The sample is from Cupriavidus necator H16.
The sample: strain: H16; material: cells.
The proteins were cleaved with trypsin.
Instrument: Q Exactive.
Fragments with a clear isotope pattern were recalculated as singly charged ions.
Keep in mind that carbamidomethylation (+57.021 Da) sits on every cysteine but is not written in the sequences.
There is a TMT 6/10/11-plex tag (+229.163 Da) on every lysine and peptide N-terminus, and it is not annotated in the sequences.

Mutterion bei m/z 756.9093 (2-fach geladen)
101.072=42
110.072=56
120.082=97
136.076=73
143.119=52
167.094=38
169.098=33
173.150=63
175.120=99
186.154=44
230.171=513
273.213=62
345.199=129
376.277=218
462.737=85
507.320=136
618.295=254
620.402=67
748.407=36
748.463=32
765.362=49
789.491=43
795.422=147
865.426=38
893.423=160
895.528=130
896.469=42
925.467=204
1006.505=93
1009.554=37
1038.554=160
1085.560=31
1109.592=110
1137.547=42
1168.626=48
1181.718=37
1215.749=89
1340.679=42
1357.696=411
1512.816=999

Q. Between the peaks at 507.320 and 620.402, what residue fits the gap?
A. A residue mass of 113.084, that of leucine or isoleucine (L/I), matches the observed gap of 113.082.

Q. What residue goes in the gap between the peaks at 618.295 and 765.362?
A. The step is 147.067; phenylalanine (F) has residue mass 147.068 and matches it.

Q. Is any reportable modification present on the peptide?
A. No, nothing to report.

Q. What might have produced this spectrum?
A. DTGDFQLMK, 99%

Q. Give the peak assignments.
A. 1512.816 p; 230.171 whole tag; 618.295 b4; 376.277 y1; 893.423 b6; 507.320 y2; 895.528 y5; 345.199 b1; 120.082 imm. F; 1006.505 b7; 620.402 y3; 765.362 b5; 1168.626 y8; 101.072 imm. Q; 1137.547 b8; 865.426 a6; 748.407 p-NH3++; 748.463 y4

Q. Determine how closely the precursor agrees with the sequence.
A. We calculate m/z 756.9103, so the error is -1.3 ppm.